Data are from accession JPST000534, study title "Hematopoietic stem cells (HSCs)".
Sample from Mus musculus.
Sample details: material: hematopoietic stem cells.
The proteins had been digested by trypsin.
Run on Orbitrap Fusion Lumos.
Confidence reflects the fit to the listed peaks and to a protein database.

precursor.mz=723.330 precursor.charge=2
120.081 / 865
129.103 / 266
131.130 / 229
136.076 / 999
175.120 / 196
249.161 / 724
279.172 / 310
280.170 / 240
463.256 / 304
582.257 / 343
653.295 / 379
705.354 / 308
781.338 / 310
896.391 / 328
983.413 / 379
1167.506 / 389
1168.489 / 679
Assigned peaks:
y2 +LF	279.172
y4 +PS	463.256
b5	582.257
b6 +A	653.295
b7 +Q	781.338
b8 +D	896.391
b9 +S	983.413
b11 +PS	1167.506
F immonium	120.081
Rank 1: DHDTLAQDSPSLF [99%]
PTMs: none; Chemical formula: C62H92N16O24; Share of listed intensity explained: 50%; Cleavages seen: 6 of 12; Protein: HCLS1-binding protein 3 (Hs1bp3, Q3TC93); Location: 383-395; Precursor neutral mass: 1444.645 Da; Residues whose order the peaks leave open: D1-L5, P10-S11, L12-F13